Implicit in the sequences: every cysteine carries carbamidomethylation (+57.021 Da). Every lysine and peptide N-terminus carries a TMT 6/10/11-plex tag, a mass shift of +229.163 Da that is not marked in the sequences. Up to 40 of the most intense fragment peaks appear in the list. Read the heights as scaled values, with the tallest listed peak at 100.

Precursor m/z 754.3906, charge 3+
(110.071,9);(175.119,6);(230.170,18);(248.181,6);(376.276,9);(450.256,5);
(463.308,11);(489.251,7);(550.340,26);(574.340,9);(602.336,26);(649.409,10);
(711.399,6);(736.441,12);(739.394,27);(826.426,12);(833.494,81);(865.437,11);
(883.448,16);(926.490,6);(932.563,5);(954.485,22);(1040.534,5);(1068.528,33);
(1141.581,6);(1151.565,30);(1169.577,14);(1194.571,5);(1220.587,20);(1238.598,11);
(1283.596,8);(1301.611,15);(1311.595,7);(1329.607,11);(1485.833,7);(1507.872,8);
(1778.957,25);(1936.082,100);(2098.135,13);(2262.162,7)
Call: DSGIHSGANTCVPSVSSK
Confidence: 99%
Mods: only the fixed ones
Chemical formula: C88[13C]8H159N25[15N]2O33S
Error: -1.0 ppm
Share of listed intensity explained: 67%
Backbone bonds with an ion: 15 of 17
Source protein: Junction plakoglobin (JUP, P14923)
Organism: Homo sapiens
Stretches of unproven order: D1-G3
Assigned peaks:
110.071	H immonium
230.170	tag ion
376.276	y1
463.308	y2
489.251	b3
550.340	y3
574.340	a4
602.336	b4
649.409	y4
711.399	a5
736.441	y5
739.394	b5
826.426	b6
833.494	y6
865.437	b7-H2O
883.448	b7
926.490	a8
932.563	y7
954.485	b8
1040.534	a9
1068.528	b9
1141.581	a10
1151.565	b10-H2O
1169.577	b10
1301.611	a11
1311.595	b11-H2O
1329.607	b11

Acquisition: The sample was obtained from Homo sapiens. Sample details: material: esophageal biopsy; multiplexed: Barrett's esophagus, paired adjacent normal and non-Barrett's control biopsies. Peptides were generated by digestion with trypsin. The instrument in this experiment was Q Exactive HF-X. Processing: isotope clusters collapsed and converted to charge 1; other peaks left as measured.